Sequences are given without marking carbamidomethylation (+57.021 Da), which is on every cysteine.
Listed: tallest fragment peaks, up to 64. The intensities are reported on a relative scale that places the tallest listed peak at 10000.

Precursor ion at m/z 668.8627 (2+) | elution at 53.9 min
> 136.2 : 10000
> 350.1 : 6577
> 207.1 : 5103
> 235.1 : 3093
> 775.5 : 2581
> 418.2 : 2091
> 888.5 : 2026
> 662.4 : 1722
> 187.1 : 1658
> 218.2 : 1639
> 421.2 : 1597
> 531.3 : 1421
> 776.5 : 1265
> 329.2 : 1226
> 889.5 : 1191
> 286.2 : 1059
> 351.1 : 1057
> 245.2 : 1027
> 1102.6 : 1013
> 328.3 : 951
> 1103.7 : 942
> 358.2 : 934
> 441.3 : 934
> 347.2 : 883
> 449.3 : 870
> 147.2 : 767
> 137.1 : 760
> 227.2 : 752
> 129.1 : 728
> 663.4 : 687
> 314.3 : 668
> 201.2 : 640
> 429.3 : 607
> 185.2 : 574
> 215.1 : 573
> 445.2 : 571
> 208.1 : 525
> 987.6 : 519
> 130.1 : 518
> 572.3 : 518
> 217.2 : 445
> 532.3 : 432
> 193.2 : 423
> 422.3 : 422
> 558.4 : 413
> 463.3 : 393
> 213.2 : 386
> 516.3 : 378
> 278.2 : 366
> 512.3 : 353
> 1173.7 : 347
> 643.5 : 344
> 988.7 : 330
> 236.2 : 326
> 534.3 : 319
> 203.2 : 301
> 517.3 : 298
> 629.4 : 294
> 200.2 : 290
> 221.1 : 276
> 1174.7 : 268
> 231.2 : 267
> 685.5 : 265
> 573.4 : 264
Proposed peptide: YADVILMLAEAK (very high)
PTMs: none
Elemental formula: C61H101N13O18S
Precursor mass error: +0.0 ppm
Intensity explained: 58%
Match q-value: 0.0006
Precursor neutral mass: 1335.711 Da
Residues whose order the peaks leave open: none
Peaks accounted for:
ion	m/z
b3	350.1
a2	207.1
b2	235.1
y7	775.5
y4	418.2
y8	888.5
y6	662.4
y2	218.2
a4	421.2
y5	531.3
y7 isotope	776.5
y3-H2O	329.2
y8 isotope	889.5
b3 isotope	351.1
y10	1102.6
y3	347.2
b4	449.3
y1	147.2
y1-H2O	129.1
y6 isotope	663.4
y2-NH3	201.2
y9	987.6
b2-H2O	217.2
y5 isotope	532.3
y11	1173.7
y9 isotope	988.7
a5	534.3
y2-H2O	200.2
y11 isotope	1174.7

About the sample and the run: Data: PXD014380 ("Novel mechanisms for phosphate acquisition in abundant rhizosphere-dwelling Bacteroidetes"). The sample is from Flavobacterium sp. 316. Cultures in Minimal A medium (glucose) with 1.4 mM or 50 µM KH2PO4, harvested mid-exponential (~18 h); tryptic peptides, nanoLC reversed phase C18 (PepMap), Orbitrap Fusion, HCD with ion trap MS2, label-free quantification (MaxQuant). The sample: strain: DSM2064 (UW101); treatment: phosphate deplete; dose: 50 µM KH2PO4; medium: Minimal A medium with glucose. The protein sample was treated with trypsin for digestion. Spectrometer: Orbitrap Fusion ETD. Low-resolution MS/MS; allow 0.5 m/z on fragment masses.